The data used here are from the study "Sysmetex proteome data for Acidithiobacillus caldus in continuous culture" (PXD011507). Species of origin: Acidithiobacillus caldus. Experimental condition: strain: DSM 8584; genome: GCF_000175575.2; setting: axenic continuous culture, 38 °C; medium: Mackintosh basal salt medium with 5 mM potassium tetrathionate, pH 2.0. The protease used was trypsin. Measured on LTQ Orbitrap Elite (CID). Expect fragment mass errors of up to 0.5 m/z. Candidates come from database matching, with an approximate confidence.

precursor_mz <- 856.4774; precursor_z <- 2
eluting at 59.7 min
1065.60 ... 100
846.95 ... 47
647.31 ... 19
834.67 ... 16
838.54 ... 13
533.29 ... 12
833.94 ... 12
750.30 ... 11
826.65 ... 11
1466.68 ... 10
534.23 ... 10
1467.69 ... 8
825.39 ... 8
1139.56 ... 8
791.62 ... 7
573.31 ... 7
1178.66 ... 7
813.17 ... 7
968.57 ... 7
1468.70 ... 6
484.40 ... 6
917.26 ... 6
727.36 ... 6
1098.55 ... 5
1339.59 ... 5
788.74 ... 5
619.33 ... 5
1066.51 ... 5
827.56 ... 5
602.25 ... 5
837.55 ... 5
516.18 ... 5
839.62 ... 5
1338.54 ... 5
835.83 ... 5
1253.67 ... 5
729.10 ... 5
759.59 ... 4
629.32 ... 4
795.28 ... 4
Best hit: LAAYDLPPQAVAEVVR
Match confidence: 0.90
Other candidates: none
Mods: none
Mass error: +5.7 ppm
Protein match: Acriflavin resistance protein (BAE27_11760, A0A1E7YKP8)
Location: 212-227
Species: Acidithiobacillus caldus
Precursor neutral mass: 1710.940 Da
Fragment annotation:
573.31,y(5)
968.57,y(9)
1065.60,y(10)
533.29,y(10)²⁺
1178.66,y(11)
729.10,y(13)²⁺
534.23,b(5)
647.31,b(6)
1139.56,b(11)
1339.59,b(13)
516.18,b(5)-H2O
629.32,b(6)-H2O
727.36,b(7)-NH3
619.33,a(6)
1066.51,y(10) 13C